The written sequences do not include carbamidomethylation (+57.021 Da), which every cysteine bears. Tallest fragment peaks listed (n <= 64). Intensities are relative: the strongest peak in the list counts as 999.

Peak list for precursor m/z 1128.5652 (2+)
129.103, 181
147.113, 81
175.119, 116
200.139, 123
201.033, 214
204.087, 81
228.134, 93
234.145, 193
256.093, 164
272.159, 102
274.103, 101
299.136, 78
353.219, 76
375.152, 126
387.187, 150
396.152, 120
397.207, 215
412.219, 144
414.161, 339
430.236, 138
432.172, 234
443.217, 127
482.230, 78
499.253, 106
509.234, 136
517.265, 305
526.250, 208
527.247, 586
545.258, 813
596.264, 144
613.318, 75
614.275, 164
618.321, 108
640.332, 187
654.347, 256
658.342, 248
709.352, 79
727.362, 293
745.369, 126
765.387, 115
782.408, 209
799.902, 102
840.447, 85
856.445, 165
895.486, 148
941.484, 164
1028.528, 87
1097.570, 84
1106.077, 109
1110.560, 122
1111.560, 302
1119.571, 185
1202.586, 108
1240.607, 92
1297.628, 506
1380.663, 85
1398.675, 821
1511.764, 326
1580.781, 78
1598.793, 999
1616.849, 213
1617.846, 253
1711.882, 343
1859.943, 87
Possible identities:
1. DSATGLISITGESEIQKEYSK	0.99
Modifications: none | Monoisotopic mass: 2255.1169 Da | Backbone bonds with an ion: 17 of 20 | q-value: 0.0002 | Source protein: Transferrin-like domain-containing protein (GEV33_008718, A0A8J6LC27) | Protein positions: 983-1003 | Taxon: Tenebrio molitor | Neutral mass: 2255.116 Da
Fragment annotation: 1598.793 (y14) | 1398.675 (y12) | 545.258 (b6) | 527.247 (b6-H2O) | 1297.628 (y11) | 1711.882 (y15) | 414.161 (b5-H2O) | 1511.764 (y13) | 517.265 (a6) | 1111.560 (y9) | 727.362 (b8-H2O) | 654.347 (y5) | 658.342 (b7) | 432.172 (b5) | 397.207 (y3) | 782.408 (y6) | 526.250 (y4) | 234.145 (y2) | 640.332 (b7-H2O) | 1119.571 (precursor-H2O++) | 129.103 (y1-H2O) | 856.445 (y15++) | 256.093 (b3-H2O) | 941.484 (y17++) | 895.486 (y7) | 375.152 (b4) | 745.369 (b8) | 765.387 (y6-NH3) | 799.902 (y14++) | 272.159 (int TGL) | 274.103 (b3) | 1240.607 (y10) | 1859.943 (b18) | 840.447 (b9-H2O) | 1380.663 (y12-H2O) | 147.113 (y1) | 1580.781 (y14-H2O)

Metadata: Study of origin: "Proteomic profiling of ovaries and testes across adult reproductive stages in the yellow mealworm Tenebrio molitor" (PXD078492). The sample material stems from Tenebrio molitor. The study profiles the proteomes of adult yellow mealworm gonads to follow reproductive ageing. Ovaries and testes were taken from one eclosion cohort at 1, 20 and 50 days after eclosion: newly emerged adults, peak oviposition and post-peak. Enzymatic digestion was performed using trypsin. Spectra were acquired by HCD fragmentation; the instrument was Q Exactive HF.